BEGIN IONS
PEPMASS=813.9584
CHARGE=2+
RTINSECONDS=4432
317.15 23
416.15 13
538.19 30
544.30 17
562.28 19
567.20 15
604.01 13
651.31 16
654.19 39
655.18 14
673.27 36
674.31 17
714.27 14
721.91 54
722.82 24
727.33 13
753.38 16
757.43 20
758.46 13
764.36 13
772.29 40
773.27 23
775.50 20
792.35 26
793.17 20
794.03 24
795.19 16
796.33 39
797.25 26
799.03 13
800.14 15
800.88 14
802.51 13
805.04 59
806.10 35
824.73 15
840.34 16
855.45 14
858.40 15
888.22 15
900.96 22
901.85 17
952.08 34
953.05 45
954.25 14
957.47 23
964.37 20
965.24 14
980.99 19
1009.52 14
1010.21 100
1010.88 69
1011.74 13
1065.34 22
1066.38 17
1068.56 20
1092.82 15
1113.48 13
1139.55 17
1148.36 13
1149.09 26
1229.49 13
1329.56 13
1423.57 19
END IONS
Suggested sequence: IALTDNNIVEQVLGK (confidence 0.99)
Modified residues: none
Error: +2.1 ppm
Residues the ladder does not order: T4-D5, N6-I8, G14-K15
Fragment annotation: y3+ 317.15; y4+ 416.15; y5+ 544.30; y6+ 673.27; y7+ 772.29; y10+ 1113.48; y12+ 1329.56; y13++ 721.91; y14++ 757.43; b8+ 855.45; b13+ 1423.57; b10-H2O+ 1065.34; precursor-H2O++ 805.04; y6+ isotope 674.31; y7+ isotope 773.27; b10-H2O+ isotope 1066.38

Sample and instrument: The proteins were cleaved with trypsin. Note that fragmentation was by CID. Expect fragment mass errors of up to 0.5 m/z.